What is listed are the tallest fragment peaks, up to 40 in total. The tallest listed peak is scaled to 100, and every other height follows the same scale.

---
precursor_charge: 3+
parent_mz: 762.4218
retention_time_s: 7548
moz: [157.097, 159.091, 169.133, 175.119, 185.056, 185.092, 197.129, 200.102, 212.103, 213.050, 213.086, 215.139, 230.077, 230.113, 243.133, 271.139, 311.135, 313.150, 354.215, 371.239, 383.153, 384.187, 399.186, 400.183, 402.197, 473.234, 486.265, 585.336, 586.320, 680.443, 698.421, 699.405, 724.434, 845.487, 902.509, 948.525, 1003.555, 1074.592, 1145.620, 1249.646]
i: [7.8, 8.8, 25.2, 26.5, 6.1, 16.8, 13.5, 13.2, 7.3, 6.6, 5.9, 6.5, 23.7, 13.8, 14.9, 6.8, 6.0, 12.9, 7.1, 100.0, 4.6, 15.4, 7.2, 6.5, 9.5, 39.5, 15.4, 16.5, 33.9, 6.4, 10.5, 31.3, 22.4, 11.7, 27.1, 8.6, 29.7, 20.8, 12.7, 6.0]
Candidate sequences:
* [+57.0215]-ATTAALLLEAQAATGFLVDPVR (prob. 75%)
Measured neutral mass: 2284.244 Da
Explained peaks:
169.133 → int PV-CO
175.119 → y1
185.092 → int DP-CO
197.129 → int PV
200.102 → int AQ
212.103 → b2-H2O
213.086 → int DP
215.139 → int LE-CO
230.113 → b2
243.133 → int LE
271.139 → int AQA
313.150 → b3-H2O
354.215 → y3-NH3
371.239 → y3
384.187 → b4-H2O
400.183 → int EAQA
402.197 → b4
473.234 → b5
486.265 → y4
585.336 → y5
586.320 → b6
698.421 → y6
699.405 → b7
845.487 → y7
902.509 → y8
1003.555 → y9
1074.592 → y10
1145.620 → y11

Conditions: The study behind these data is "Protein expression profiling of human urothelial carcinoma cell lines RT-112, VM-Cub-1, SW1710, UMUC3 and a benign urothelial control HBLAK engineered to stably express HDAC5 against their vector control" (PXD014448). Sample source (organism): Homo sapiens. Experimental condition: strain: VM-CUB-1; material: cultured cells; genotype: empty vector control; health: urothelial carcinoma; medium: DMEM GlutaMAX with 10% fetal calf serum. Proteins were cut into peptides with trypsin. Spectra were recorded on Q Exactive using HCD fragmentation.